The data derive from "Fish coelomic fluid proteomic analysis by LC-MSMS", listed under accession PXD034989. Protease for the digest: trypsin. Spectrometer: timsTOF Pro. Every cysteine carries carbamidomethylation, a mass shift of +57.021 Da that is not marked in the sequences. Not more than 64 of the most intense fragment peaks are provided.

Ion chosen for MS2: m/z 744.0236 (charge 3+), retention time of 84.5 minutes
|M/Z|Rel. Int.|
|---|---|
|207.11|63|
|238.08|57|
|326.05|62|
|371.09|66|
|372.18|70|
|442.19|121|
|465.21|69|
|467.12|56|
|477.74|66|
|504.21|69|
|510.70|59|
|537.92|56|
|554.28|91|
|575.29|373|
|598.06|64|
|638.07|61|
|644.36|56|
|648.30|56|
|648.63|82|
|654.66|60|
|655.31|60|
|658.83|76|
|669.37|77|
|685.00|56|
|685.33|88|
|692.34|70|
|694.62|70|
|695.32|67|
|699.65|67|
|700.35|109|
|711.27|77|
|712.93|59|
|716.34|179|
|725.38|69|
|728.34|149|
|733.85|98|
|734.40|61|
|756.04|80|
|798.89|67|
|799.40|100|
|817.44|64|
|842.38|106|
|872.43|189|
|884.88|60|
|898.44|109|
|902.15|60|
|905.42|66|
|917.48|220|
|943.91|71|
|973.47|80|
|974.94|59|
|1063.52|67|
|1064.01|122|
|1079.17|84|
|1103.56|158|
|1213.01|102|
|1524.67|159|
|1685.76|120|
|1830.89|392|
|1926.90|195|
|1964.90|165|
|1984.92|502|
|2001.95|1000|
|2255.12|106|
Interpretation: DLGNSFINHEWTQLWNQK (0.85); alternatively another sequence or form (0.15)
PTMs: none; Calculated monoisotopic mass: 2229.0603 Da; Error: -5.1 ppm; Share of listed intensity explained: 48%; Measured neutral mass: 2229.049 Da; Order not shown by the fragments: D1-L2, G3-N4, I7-N8, H9-E10, T12-L14, W15-K18
Peak assignments:
575.29  y4
917.48  y7
1103.56  y8
685.33  y10++
798.89  y12++
872.43  y13++
1830.89  y14
2001.95  y16
372.18  y3-NH3
799.40  y6-NH3
733.85  y11-NH3++
1926.90  y15-H2O
1984.92  y16-NH3
648.30  b11-H2O++
1524.67  b13-H2O